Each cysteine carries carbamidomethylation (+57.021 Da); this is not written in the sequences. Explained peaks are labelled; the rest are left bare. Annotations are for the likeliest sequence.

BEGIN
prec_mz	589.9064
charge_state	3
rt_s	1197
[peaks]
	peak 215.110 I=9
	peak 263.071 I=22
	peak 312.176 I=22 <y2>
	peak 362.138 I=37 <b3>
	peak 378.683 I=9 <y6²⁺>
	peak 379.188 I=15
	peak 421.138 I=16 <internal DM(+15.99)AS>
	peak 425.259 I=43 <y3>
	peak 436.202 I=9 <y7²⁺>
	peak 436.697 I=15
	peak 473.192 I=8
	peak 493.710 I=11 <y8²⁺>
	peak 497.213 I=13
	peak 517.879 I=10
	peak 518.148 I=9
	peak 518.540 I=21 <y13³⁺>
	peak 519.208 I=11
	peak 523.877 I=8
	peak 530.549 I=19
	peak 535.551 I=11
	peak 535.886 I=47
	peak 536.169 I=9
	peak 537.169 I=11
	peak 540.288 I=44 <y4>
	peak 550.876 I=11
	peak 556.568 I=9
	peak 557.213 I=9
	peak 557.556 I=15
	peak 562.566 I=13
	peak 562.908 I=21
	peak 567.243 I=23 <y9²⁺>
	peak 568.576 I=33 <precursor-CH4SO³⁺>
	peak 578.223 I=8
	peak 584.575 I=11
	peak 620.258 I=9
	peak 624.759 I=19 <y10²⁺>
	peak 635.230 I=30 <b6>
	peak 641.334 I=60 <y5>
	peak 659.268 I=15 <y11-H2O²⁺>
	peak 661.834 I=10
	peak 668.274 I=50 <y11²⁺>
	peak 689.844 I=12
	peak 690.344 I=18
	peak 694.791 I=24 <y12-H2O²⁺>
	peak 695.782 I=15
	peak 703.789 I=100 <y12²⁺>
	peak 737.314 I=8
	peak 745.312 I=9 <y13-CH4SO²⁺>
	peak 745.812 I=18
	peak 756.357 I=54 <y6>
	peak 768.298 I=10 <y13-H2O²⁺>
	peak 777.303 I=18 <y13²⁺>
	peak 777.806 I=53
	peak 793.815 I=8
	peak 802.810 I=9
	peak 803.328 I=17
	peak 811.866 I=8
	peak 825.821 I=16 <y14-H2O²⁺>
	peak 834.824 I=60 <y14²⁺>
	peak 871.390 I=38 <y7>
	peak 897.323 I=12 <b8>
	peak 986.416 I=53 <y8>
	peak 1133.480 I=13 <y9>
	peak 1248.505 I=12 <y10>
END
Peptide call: VDM(+15.99)ASDFDDDTDIHR
P(correct): 0.99
Not ruled out: none close
Formula: C71H106N20O31S; Error: -4.5 ppm; Matched intensity: 63%; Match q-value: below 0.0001

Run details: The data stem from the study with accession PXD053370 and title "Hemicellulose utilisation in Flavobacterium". The sample analysed here came from Flavobacterium sp. F52. Sample conditions: strain: DSM2064 (UW101); material: whole cells; medium: minimal A medium with xyloglucan. The enzyme used for digestion was trypsin. MS/MS acquired on Orbitrap Fusion.